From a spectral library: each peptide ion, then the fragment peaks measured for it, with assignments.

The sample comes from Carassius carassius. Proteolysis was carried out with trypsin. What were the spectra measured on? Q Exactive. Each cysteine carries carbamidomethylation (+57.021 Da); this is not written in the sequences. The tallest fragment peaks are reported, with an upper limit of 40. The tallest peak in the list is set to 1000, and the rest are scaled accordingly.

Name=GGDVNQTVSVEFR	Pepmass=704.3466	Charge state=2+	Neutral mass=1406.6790
162.536 [27]
162.548 [42]
175.119 [57] (y1)
179.049 [27]
183.111 [24] (int(TV-H2O))
187.107 [39] (int(VS))
201.122 [25] (int(TV))
227.754 [25]
230.077 [323] (b3)
243.109 [62] (int(NQ))
243.134 [39]
276.101 [140]
299.096 [34]
301.151 [183] (a4)
322.186 [177] (y2)
329.143 [59] (b4)
330.822 [39]
331.782 [32]
418.686 [71]
426.157 [59] (b5-NH3)
451.230 [163] (y3)
456.550 [49]
502.159 [42]
546.844 [64]
550.296 [57] (y4)
573.266 [46]
637.334 [620] (y5)
650.121 [96]
655.264 [93] (b7-NH3)
662.273 [102]
732.010 [56]
736.408 [358] (y6)
744.326 [80]
812.369 [64]
837.444 [922] (y7)
934.941 [64]
948.481 [107] (y8-NH3)
965.500 [493] (y8)
1062.527 [104] (y9-NH3)
1079.547 [1000] (y9)
P(correct): 99%

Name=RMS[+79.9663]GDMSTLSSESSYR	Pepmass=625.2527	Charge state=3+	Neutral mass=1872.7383
162.600 [43]
175.119 [50] (y1)
179.048 [39]
187.144 [33]
201.123 [36] (int(LS))
239.095 [84]
246.546 [33]
355.657 [29] (y6-H2O^2)
418.850 [43]
425.211 [33] (y3)
498.193 [106]
512.250 [219] (y4)
529.219 [41] (b5-H3PO4)
547.063 [43]
554.751 [37]
592.569 [32]
627.196 [189] (b5)
636.736 [35]
641.287 [211] (y5)
650.380 [95]
714.774 [32]
728.321 [427] (y6)
729.314 [127]
758.230 [207] (b6)
779.327 [56]
797.345 [37] (y7-H2O)
815.352 [1000] (y7)
825.292 [33]
827.254 [265] (b7-H2O)
828.268 [35]
845.280 [33] (b7)
910.301 [239]
911.290 [48]
928.288 [254] (b8-H2O)
928.455 [61] (y8)
953.680 [39]
1066.489 [49]
1404.701 [45]
1542.289 [45]
1713.549 [54]
P(correct): 99%

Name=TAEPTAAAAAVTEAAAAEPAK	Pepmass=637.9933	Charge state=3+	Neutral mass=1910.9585
162.533 [56]
173.092 [207] (b2)
213.087 [130]
232.141 [55]
260.197 [55]
264.134 [121]
299.054 [161]
302.135 [64] (b3)
315.203 [407] (y3)
369.176 [48] (int(AAEP))
428.212 [59]
466.790 [180]
501.301 [180]
515.287 [126] (y5)
522.281 [54]
523.259 [44]
531.766 [48]
549.277 [46]
554.293 [56]
571.276 [44] (b6)
586.316 [190] (y6)
589.802 [196]
598.622 [47]
632.298 [76]
642.306 [138] (b7)
650.108 [109]
657.354 [259] (y7)
681.737 [53]
714.351 [70]
728.393 [260] (y8)
737.464 [160]
738.465 [273]
818.398 [73]
855.416 [203] (b10)
857.440 [185] (y9)
915.448 [1000]
919.405 [84]
947.491 [99]
958.480 [383] (y10)
1017.377 [72]
P(correct): 99%